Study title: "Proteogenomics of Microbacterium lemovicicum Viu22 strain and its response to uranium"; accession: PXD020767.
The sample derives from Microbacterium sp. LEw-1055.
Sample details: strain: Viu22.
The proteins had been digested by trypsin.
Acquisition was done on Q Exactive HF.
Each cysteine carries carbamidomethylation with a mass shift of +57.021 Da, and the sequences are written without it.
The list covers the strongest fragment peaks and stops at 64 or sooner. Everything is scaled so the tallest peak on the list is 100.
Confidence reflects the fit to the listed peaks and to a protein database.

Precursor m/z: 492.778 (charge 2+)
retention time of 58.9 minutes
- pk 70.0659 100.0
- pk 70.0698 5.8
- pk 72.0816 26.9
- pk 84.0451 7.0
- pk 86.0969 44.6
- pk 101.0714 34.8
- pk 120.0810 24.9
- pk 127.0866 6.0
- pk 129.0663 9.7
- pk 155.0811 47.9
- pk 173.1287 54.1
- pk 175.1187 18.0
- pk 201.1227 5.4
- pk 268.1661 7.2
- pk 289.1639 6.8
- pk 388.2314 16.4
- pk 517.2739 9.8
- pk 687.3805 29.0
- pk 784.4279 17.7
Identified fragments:
mz,ion
175.1187,y1
289.1639,y3
388.2314,y4
517.2739,y5
687.3805,y7
784.4279,y8
201.1227,b2
173.1287,a2
127.0866,internal PG-CO
155.0811,internal PG
268.1661,internal LPG
70.0659,imm P
72.0816,imm V
84.0451,imm E-H2O
86.0969,imm L/I
Best hit: SLPGLEVGGR [99%]
Elemental formula: C42H73N13O14 | Theoretical neutral mass: 983.5400 Da | Share of listed intensity explained: 84% | Bonds covered: 6 of 9 | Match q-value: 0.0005 | Stretches of unproven order: S1-L2, G4-L5